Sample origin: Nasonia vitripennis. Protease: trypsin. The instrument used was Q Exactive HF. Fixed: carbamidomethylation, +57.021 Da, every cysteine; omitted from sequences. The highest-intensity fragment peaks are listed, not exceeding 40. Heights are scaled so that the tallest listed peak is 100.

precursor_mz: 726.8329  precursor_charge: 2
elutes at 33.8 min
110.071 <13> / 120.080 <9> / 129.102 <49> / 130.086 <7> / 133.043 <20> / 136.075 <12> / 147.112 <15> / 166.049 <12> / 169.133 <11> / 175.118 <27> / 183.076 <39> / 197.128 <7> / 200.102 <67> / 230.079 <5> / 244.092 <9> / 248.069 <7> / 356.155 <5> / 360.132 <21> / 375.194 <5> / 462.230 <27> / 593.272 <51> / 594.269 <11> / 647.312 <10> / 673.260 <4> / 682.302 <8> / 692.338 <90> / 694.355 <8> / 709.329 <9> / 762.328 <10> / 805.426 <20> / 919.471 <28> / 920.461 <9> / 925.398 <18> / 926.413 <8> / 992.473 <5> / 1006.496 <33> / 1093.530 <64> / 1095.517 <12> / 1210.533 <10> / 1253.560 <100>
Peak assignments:
175.12  y1 +R
375.19  y3 +AE
462.23  y4 +S
593.27  y5 +M
692.34  y6 +V
805.43  y7 +I
919.47  y8 +N
1006.50  y9 +S
1093.53  y10 +S
1253.56  y11 +C
200.10  b2 +AQ
360.13  b3 +C
682.30  y12-18^2
183.08  b2-17
248.07  int. CS
133.04  C(cam) immonium
Sequence: AQCSSNIVMSAER [99%]
Precursor mass error: +1.1 ppm; Explained intensity: 70%; Neutral mass: 1451.651 Da; Residues the ladder does not order: A1-Q2, A11-E12